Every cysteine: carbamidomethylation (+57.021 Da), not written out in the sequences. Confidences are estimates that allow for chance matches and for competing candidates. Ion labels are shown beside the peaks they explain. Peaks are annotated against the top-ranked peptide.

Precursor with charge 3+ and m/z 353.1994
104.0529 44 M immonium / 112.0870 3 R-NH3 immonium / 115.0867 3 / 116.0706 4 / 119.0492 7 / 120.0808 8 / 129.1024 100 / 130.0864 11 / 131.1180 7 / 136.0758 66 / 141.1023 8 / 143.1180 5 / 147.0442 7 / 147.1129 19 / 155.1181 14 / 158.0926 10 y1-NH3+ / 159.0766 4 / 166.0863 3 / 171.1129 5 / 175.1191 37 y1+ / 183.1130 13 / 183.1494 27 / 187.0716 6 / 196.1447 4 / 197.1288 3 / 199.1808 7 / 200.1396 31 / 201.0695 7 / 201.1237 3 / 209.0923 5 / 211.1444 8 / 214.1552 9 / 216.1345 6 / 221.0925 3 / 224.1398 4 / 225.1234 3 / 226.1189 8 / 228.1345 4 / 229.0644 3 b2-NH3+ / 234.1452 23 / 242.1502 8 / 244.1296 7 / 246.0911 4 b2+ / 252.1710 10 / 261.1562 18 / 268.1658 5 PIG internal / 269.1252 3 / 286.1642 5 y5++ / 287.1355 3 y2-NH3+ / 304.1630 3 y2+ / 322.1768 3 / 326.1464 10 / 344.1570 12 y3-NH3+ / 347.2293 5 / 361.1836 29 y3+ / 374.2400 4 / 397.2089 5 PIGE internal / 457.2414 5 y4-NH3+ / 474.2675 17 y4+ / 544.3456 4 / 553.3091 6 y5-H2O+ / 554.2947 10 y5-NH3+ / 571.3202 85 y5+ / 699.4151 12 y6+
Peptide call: MNIKPIGER
Certainty: very strong
Could also be: none in contention
Mods: none | Molecular formula: C45H80N14O13S | Share of listed intensity explained: 37% | Backbone bonds with an ion: 7 of 8 | From protein: Co-chaperonin GroES (groES, Q8R5X6) | Stretches of unproven order: M1-N2

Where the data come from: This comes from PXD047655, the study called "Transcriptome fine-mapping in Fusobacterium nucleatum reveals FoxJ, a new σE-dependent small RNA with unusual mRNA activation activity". Species: Fusobacterium nucleatum subsp. nucleatum ATCC 23726. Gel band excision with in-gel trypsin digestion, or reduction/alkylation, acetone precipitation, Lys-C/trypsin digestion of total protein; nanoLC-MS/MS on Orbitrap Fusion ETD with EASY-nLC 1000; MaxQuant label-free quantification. The sample: strain: ATCC 23726; material: cells; genome: NZ_CP028109.1. Enzyme used for proteolysis: trypsin. Setup: Orbitrap Fusion, HCD.